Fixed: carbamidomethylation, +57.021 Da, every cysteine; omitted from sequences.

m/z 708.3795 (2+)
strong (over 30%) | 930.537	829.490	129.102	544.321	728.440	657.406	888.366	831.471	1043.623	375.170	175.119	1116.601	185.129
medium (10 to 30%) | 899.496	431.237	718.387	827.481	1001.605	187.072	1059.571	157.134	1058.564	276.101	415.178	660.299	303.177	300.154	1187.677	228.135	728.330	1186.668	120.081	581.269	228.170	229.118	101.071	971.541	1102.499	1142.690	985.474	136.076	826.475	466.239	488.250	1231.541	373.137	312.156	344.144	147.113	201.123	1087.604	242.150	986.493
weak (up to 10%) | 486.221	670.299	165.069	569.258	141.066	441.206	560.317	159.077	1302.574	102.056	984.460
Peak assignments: y1 175.119, y2 303.177, y3 431.237, y4 544.321, y5 657.406, y6 728.440, y7 829.490, y8 930.537, y10 1116.601, b2 187.072, b3 300.154, b4 415.178, b5 486.221, b6-H2O 569.258, b7-H2O 670.299, a2 159.077, int. DLD 344.144, imm Q 101.071
Candidate peptides:
1) ADLDATTAILQQR 99%
Modified residues: none
Calculated monoisotopic mass: 1414.7416 Da
Backbone bonds with an ion: 11 of 12
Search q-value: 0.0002

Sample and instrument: Sample details: organism: Synechococcus; treatment: cyanophage infection. The protease used was trypsin. Fragmentation: HCD; instrument: Q Exactive.